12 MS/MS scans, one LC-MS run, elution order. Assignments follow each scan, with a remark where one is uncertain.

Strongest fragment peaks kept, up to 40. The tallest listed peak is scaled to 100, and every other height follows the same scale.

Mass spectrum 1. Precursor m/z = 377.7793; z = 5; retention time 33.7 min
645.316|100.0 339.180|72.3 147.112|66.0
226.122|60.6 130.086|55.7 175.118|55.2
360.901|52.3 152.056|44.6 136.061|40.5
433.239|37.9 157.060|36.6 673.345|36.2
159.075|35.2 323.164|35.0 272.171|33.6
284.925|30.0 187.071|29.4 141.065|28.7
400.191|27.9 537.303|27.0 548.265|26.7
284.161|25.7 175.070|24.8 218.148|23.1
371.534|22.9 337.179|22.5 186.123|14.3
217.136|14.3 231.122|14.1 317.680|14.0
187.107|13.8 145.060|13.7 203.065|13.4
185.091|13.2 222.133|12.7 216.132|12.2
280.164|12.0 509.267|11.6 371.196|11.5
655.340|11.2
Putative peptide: SDGEGKHQGESKPDSQAK, highly likely
Fragment assignments: [(147.112, "y1"), (218.148, "y2"), (433.239, "y4"), (548.265, "y5"), (645.316, "y6"), (323.164, "y6++"), (203.065, "b2"), (130.086, "y1-NH3"), (175.070, "a2")]

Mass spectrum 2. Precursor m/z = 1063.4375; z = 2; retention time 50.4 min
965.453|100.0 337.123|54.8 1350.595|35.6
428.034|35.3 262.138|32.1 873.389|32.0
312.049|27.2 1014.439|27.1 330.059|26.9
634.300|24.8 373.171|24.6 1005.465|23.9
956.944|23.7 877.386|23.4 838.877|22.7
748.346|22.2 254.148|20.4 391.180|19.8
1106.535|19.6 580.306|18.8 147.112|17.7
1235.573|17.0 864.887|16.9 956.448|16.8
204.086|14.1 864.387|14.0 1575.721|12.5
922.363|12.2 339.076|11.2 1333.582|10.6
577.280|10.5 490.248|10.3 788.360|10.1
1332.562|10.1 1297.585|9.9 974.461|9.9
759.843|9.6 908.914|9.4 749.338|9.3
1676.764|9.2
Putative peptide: LAS[+79.9663]TGS[+79.9663]VDETKENGSVEDK, highly likely
Fragment assignments: [(147.112, "y1"), (262.138, "y2"), (391.180, "y3"), (490.248, "y4"), (577.280, "y5"), (634.300, "y6"), (748.346, "y7"), (877.386, "y8"), (1106.535, "y10"), (1235.573, "y11"), (1350.595, "y12"), (373.171, "y3-H2O"), (759.843, "y14-H3PO4++"), (788.360, "y15-H3PO4++"), (1676.764, "y16-H3PO4"), (838.877, "y16-H3PO4++"), (254.148, "b3-H3PO4"), (1014.439, "precursor-H3PO4++")]

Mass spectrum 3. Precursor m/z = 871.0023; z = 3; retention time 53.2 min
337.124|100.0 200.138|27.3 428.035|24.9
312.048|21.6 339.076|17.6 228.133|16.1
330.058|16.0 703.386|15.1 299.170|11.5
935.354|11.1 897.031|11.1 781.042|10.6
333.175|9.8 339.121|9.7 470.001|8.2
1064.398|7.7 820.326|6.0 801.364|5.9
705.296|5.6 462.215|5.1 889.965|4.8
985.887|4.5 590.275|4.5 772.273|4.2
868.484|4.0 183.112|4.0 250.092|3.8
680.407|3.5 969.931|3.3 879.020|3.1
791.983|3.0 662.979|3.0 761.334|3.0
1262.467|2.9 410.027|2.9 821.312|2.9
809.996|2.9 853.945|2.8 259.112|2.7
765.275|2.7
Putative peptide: NLAKPGVTSTS[+79.9663]DS[+79.9663]EEDDDQEGEK, about even; NLAKPGVTST[+79.9663]SDS[+79.9663]EEDDDQEGEK, less likely; NLAKPGVTST[+79.9663]S[+79.9663]DSEEDDDQEGEK, less likely; NLAKPGVTS[+79.9663]TSDS[+79.9663]EEDDDQEGEK, less likely
Localization is not certain.
Fragment assignments (best match): [(333.175, "y3"), (462.215, "y4"), (590.275, "y5"), (705.296, "y6"), (820.326, "y7"), (935.354, "y8"), (1064.398, "y9"), (228.133, "b2"), (299.170, "b3"), (680.407, "b7"), (868.484, "b9"), (1262.467, "y11-H3PO4"), (200.138, "a2")]

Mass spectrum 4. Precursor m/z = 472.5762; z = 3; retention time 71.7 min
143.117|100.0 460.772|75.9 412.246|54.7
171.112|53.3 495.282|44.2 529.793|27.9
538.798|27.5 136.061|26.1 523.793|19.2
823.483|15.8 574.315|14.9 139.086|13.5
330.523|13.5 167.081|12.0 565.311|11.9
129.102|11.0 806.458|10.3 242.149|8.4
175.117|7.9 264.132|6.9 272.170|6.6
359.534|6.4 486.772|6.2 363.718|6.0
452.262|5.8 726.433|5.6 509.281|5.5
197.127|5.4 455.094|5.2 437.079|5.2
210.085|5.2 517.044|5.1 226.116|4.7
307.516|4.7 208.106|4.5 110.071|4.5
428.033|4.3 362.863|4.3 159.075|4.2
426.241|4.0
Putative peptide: GLASS[+79.9663]PPGGALRPR, almost certain
Fragment assignments: [(175.117, "y1"), (272.170, "y2"), (726.433, "y7"), (363.718, "y7++"), (823.483, "y8"), (412.246, "y8++"), (460.772, "y9++"), (171.112, "b2"), (242.149, "b3"), (806.458, "y8-NH3"), (452.262, "y9-NH3++"), (495.282, "y10-H3PO4++"), (538.798, "y11-H3PO4++"), (574.315, "y12-H3PO4++"), (143.117, "a2"), (159.075, "internal AS")]

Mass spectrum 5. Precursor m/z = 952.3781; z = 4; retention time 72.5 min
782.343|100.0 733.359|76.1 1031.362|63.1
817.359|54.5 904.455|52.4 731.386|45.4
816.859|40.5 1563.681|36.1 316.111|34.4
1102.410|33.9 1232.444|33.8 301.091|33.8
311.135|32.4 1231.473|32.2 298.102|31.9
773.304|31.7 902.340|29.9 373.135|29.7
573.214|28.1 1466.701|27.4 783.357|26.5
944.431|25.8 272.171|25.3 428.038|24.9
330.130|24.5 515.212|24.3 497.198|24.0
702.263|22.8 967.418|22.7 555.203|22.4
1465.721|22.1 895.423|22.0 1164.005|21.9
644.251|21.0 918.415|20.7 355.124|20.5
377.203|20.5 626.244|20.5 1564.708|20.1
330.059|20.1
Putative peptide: EAQGEEEEEAEEGGEEAATTS[+79.9663]PPAEEAAS[+79.9663]PEKETK, highly likely
Fragment assignments: [(377.203, "y3"), (731.386, "y6"), (1563.681, "y14"), (782.343, "y14++"), (515.212, "b5"), (644.251, "b6"), (773.304, "b7"), (902.340, "b8"), (1031.362, "b9"), (1102.410, "b10"), (1231.473, "b11"), (1465.721, "y14-H3PO4"), (733.359, "y14-H3PO4++"), (816.859, "y15-H3PO4++"), (311.135, "b3-H2O"), (497.198, "b5-H2O"), (626.244, "b6-H2O"), (298.102, "internal GEE-H2O"), (316.111, "internal GEE"), (330.130, "internal EEA"), (373.135, "internal EEGG"), (817.359, "y15-H3PO4++ isotope")]

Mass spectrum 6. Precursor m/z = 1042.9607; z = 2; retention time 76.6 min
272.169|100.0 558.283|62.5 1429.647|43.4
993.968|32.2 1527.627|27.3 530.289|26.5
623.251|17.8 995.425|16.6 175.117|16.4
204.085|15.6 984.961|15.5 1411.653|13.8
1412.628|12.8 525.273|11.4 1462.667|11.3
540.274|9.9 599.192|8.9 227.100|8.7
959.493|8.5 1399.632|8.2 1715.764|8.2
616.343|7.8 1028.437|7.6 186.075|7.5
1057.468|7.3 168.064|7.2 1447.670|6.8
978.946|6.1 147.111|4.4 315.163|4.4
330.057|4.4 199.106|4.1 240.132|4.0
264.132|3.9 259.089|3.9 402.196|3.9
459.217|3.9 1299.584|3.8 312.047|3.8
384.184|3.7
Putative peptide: KGESGVPEEDTGLYPSS[+79.9663]PR, highly likely
Fragment assignments: [(175.117, "y1"), (272.169, "y2"), (623.251, "y5"), (1057.468, "y9"), (1527.627, "y13"), (315.163, "b3"), (402.196, "b4"), (459.217, "b5"), (558.283, "b6"), (1028.437, "b10"), (1299.584, "b13"), (1462.667, "b14"), (525.273, "y5-H3PO4"), (959.493, "y9-H3PO4"), (1429.647, "y13-H3PO4"), (384.184, "b4-H2O"), (540.274, "b6-H2O"), (1715.764, "b17-H3PO4"), (530.289, "a6"), (993.968, "precursor-H3PO4++"), (199.106, "internal PE-CO"), (227.100, "internal PE"), (259.089, "internal EE")]

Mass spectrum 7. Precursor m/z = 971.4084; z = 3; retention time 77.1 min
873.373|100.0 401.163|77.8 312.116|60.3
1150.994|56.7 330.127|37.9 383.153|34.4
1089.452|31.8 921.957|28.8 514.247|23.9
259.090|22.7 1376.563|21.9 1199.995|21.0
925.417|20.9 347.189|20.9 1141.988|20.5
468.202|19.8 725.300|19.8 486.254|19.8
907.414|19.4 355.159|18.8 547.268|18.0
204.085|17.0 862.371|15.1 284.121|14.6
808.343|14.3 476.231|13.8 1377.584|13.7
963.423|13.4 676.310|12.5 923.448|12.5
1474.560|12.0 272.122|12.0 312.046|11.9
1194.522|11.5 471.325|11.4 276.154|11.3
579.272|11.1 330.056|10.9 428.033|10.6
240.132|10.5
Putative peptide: EEAAIPPGTDAGETVGTEGS[+79.9663]TGEEAEAEK, more likely than not; EEAAIPPGTDAGETVGT[+79.9663]EGSTGEEAEAEK, less likely
Localization is not certain.
Fragment assignments (best match): [(276.154, "y2"), (347.189, "y3"), (476.231, "y4"), (547.268, "y5"), (676.310, "y6"), (862.371, "y8"), (963.423, "y9"), (1474.560, "y14"), (1199.995, "y24++"), (259.090, "b2"), (330.127, "b3"), (401.163, "b4"), (514.247, "b5"), (1089.452, "y11-H3PO4"), (1376.563, "y14-H3PO4"), (1150.994, "y24-H3PO4++"), (312.116, "b3-H2O"), (383.153, "b4-H2O"), (486.254, "a5"), (272.122, "internal EAA"), (468.202, "internal PPGTD")]

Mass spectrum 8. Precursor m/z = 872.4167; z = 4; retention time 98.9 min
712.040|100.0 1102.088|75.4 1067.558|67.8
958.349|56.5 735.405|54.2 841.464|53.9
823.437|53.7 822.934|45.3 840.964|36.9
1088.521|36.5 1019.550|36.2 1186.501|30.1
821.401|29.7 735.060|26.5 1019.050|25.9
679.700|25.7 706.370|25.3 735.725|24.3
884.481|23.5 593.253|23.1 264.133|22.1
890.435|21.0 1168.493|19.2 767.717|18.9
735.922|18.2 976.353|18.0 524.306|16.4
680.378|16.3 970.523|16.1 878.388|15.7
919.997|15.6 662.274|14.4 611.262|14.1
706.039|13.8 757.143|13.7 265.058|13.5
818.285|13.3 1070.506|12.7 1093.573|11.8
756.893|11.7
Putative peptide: TPS[+79.9663]PPEEASPLPS[+79.9663]PTASPNHTLAPASPAPVRPR, about even; T[+79.9663]PSPPEEASPLPS[+79.9663]PTASPNHTLAPASPAPVRPR, less likely; TPSPPEEAS[+79.9663]PLPS[+79.9663]PTASPNHTLAPASPAPVRPR, less likely
Localization is not certain.
Fragment assignments (best match): [(524.306, "y10++"), (840.964, "y16++"), (884.481, "y17++"), (919.997, "y18++"), (970.523, "y19++"), (1019.050, "y20++"), (679.700, "y20+++"), (767.717, "y22+++"), (818.285, "b7"), (976.353, "b9"), (1186.501, "b11"), (1102.088, "y22-H3PO4++"), (878.388, "b9-H3PO4"), (958.349, "b9-H2O"), (1088.521, "b11-H3PO4"), (1168.493, "b11-H2O"), (611.262, "internal PPEEAS"), (841.464, "y16++ isotope"), (1019.550, "y20++ isotope")]

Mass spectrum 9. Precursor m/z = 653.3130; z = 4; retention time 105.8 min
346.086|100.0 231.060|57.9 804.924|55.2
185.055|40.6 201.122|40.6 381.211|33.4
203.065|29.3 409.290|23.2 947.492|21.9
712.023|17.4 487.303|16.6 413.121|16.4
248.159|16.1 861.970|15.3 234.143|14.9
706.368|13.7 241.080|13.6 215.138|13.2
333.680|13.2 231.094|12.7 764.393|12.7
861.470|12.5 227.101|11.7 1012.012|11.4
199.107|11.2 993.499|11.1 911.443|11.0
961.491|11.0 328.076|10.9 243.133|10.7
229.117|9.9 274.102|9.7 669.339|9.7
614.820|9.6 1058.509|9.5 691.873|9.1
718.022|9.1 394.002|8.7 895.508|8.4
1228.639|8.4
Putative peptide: DDDIEEGDLPEHKRPSAPIDFSK, almost certain
Fragment assignments: [(234.143, "y2"), (381.211, "y3"), (706.368, "y6"), (961.491, "y9"), (691.873, "y12++"), (804.924, "y14++"), (861.470, "y15++"), (947.492, "y17++"), (1012.012, "y18++"), (718.022, "y19+++"), (231.060, "b2"), (346.086, "b3"), (328.076, "b3-H2O"), (203.065, "a2"), (199.107, "internal PE-CO"), (201.122, "internal DI-CO"), (215.138, "internal IE-CO"), (227.101, "internal PE"), (229.117, "internal DI"), (243.133, "internal IE"), (861.970, "y15++ isotope")]

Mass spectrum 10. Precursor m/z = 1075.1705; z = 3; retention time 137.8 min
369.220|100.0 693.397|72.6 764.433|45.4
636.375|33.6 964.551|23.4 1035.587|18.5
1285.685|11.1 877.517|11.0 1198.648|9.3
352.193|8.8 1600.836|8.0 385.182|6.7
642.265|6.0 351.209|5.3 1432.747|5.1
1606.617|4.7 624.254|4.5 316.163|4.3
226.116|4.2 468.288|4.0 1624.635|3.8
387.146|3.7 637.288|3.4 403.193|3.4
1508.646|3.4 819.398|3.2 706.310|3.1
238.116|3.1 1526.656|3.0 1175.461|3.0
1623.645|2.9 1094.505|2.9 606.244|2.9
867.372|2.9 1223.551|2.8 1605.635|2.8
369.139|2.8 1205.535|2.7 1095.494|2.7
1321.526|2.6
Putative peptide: ETSSPAS[+79.9663]PQNLQSDTPAFSYASLAGPAVPPR, about even; ETSS[+79.9663]PASPQNLQSDTPAFSYASLAGPAVPPR, less likely; ETSSPASPQNLQS[+79.9663]DTPAFSYASLAGPAVPPR, less likely; ETS[+79.9663]SPASPQNLQSDTPAFSYASLAGPAVPPR, less likely
Localization is not certain.
Fragment assignments (best match): [(369.220, "y3"), (468.288, "y4"), (636.375, "y6"), (693.397, "y7"), (764.433, "y8"), (877.517, "y9"), (964.551, "y10"), (1035.587, "y11"), (1198.648, "y12"), (1285.685, "y13"), (1432.747, "y14"), (1600.836, "y16"), (1623.645, "b15"), (351.209, "y3-H2O"), (352.193, "y3-NH3"), (387.146, "b4-H2O"), (642.265, "b7-H3PO4"), (867.372, "b9-H3PO4"), (1094.505, "b11-H3PO4"), (1175.461, "b11-NH3"), (1605.635, "b15-H2O"), (1606.617, "b15-NH3"), (226.116, "internal PQ"), (316.163, "internal PAF"), (403.193, "internal PAFS"), (1624.635, "b15 isotope")]

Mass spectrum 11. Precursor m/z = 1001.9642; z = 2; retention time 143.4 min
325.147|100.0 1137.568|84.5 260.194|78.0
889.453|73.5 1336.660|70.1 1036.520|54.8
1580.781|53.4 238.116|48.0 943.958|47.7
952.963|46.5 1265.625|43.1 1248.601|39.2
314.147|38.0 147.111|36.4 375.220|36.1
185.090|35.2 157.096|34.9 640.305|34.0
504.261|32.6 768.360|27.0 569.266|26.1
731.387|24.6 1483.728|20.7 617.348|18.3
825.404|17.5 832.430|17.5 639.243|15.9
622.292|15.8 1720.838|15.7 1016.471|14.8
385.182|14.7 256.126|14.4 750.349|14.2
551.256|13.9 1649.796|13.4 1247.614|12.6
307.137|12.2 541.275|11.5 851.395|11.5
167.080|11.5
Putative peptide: SPAS[+79.9663]PFAQTFGTNLEDIK, almost certain
Fragment assignments: [(147.111, "y1"), (260.194, "y2"), (375.220, "y3"), (504.261, "y4"), (617.348, "y5"), (731.387, "y6"), (832.430, "y7"), (889.453, "y8"), (1036.520, "y9"), (1137.568, "y10"), (1265.625, "y11"), (1336.660, "y12"), (1483.728, "y13"), (1580.781, "y14"), (185.090, "b2"), (256.126, "b3"), (1247.614, "y11-H2O"), (1248.601, "y11-NH3"), (1649.796, "y15-H3PO4"), (825.404, "y15-H3PO4++"), (1720.838, "y16-H3PO4"), (167.080, "b2-H2O"), (238.116, "b3-H2O"), (325.147, "b4-H3PO4"), (569.266, "b6-H3PO4"), (640.305, "b7-H3PO4"), (768.360, "b8-H3PO4"), (1016.471, "b10-H3PO4"), (157.096, "a2"), (952.963, "precursor-H3PO4++")]

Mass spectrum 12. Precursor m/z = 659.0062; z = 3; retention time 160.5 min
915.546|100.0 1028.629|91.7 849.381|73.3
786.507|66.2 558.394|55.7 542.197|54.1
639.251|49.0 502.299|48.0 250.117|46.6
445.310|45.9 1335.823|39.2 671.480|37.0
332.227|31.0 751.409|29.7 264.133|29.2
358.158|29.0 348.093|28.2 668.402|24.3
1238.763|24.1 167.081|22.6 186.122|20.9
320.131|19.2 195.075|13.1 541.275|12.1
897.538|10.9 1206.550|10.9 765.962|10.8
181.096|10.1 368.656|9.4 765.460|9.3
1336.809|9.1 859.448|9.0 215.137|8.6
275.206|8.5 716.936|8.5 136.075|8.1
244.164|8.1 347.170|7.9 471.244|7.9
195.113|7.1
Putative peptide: T[+79.9663]PS[+79.9663]PPPPILEDIILGKK, almost certain
Fragment assignments: [(275.206, "y2"), (332.227, "y3"), (445.310, "y4"), (558.394, "y5"), (671.480, "y6"), (786.507, "y7"), (915.546, "y8"), (1028.629, "y9"), (1238.763, "y11"), (1335.823, "y12"), (716.936, "y13++"), (765.460, "y14++"), (897.538, "y8-H2O"), (181.096, "b2-H3PO4"), (348.093, "b3-H3PO4"), (542.197, "b5-H3PO4"), (639.251, "b6-H3PO4"), (849.381, "b8-H3PO4"), (1206.550, "b11-H3PO4"), (186.122, "internal GK"), (195.113, "internal PP"), (358.158, "internal LED"), (471.244, "internal ILED"), (502.299, "internal PPPPI"), (765.962, "y14++ isotope")]

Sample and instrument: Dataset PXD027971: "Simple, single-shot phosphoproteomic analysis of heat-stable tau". The study's record names Macaca mulatta and Rattus norvegicus. Heat-stable (boiled, high salt, beta-mercaptoethanol) brain lysate; DTT or TCEP reduction, iodoacetamide alkylation, trypsin digestion, C18 desalting; total or TiO2-enriched phosphopeptides; nanoAcquity C18 140 min gradient, Q Exactive Plus, top-20 DDA HCD. Digested with trypsin.